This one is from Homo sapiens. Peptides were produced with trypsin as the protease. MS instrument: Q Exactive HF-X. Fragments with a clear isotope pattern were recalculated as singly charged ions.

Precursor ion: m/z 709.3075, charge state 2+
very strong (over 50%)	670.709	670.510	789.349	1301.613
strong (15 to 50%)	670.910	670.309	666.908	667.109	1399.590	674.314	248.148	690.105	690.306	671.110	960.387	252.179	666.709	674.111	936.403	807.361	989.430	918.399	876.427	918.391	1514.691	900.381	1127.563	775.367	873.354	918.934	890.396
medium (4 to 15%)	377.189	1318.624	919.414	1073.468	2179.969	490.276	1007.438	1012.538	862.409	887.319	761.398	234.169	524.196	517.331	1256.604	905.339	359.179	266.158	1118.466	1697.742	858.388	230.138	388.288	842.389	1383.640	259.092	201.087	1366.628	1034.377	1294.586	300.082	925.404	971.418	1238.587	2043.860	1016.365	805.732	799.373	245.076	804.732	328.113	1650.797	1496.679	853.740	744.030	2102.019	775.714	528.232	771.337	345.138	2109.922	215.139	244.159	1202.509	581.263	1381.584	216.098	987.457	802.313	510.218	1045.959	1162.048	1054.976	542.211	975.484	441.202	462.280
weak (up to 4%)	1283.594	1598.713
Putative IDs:
  QSELSAEES[Phospho]PEK[Label:2H(4)] [0.80]
Precursor neutral mass: 1416.600 Da
Fragment annotation: 802.313: y6; 873.354: y7; 960.387: y8; 1073.468: y9; 1202.509: y10; 216.098: b2; 345.138: b3; 775.367: y7-98; 862.409: y8-98; 975.484: y9-98; 328.113: b3-17; 441.202: b4-17; 528.232: b5-17